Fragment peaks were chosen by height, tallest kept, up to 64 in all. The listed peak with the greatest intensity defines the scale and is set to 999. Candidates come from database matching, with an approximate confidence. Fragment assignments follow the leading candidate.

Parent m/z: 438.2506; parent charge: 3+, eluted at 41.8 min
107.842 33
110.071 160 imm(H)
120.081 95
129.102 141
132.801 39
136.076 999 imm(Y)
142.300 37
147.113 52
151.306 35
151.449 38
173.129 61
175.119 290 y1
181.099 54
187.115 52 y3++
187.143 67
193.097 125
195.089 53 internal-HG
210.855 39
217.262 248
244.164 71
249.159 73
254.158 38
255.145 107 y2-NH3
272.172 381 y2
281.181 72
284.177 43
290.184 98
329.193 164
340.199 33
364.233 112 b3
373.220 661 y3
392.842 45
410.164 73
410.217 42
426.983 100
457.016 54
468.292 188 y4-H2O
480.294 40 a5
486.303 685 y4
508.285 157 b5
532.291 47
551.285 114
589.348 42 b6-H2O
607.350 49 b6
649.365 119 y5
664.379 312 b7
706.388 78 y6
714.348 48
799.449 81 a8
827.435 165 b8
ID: ILHGSVGYLTPR (99%)
Intensity explained: 68%; Bonds covered: 8 of 11; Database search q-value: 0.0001; Organism: Mus musculus; Order not fixed by the main ion series: I1-H3, G4-S5

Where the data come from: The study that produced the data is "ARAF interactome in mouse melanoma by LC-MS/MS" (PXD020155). The sample derives from Mus musculus. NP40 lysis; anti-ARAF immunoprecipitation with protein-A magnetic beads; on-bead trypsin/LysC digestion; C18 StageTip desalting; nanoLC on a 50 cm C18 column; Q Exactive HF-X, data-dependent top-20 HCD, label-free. Conditions of this sample: strain: NRAS-mutated mouse melanoma cells; material: cultured melanoma cells; medium: HAM F-12 with 10% fetal bovine serum; extract: anti-ARAF immunoprecipitation, on-bead tryptic digest. Protease used: trypsin. Mass spectrometer Q Exactive HF-X, fragmentation HCD.